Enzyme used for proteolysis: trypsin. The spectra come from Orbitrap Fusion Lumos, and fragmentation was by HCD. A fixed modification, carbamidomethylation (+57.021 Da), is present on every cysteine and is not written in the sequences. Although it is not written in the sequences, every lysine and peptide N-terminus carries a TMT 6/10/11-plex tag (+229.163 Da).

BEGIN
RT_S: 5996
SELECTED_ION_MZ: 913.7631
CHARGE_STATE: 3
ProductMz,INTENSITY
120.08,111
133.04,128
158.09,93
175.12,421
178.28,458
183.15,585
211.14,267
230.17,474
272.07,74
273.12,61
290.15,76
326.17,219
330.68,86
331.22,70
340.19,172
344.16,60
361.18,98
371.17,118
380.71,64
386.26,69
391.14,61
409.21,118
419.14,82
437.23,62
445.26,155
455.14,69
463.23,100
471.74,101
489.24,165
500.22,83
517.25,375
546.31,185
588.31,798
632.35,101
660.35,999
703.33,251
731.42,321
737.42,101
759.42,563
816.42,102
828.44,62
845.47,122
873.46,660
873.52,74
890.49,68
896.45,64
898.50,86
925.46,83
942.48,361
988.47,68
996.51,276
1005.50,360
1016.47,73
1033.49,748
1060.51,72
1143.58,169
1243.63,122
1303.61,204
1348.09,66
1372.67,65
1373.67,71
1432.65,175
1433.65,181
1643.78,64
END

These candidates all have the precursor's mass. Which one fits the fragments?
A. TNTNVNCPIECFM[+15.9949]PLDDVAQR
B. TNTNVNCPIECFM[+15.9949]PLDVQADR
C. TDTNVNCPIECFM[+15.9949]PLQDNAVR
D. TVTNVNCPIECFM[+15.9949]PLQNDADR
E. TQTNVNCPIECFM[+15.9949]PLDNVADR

Option B.

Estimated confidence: confident
Annotated peaks: 175.12 (y1), 290.15 (y2), 361.18 (y3), 489.24 (y4), 588.31 (y5), 703.33 (y6), 816.42 (y7), 1060.51 (y9), 331.22 (b1), 445.26 (b2), 546.31 (b3), 660.35 (b4), 759.42 (b5), 873.46 (b6), 1033.49 (b7), 1243.63 (b9), 1372.67 (b10), 158.09 (y1-NH3), 273.12 (y2-NH3), 344.16 (y3-NH3), 896.45 (y8-NH3), 996.51 (y9-CH4SO), 1143.58 (y10-CH4SO), 1303.61 (y11-CH4SO), 1432.65 (y12-CH4SO), 1016.47 (b7-NH3), 632.35 (a4), 731.42 (a5), 845.47 (a6), 1005.50 (a7), 183.15 (internal PI-CO), 211.14 (internal PI), 326.17 (internal PLD), 340.19 (internal PIE), 371.17 (internal CPI), 455.14 (internal CFM[+15.9949]), 500.22 (internal CPIE), 120.08 (Imm-F), 133.04 (Imm-C(cam)), 230.17 (tag ion), 1373.67 (b10 M+1), 1433.65 (y12-CH4SO M+1)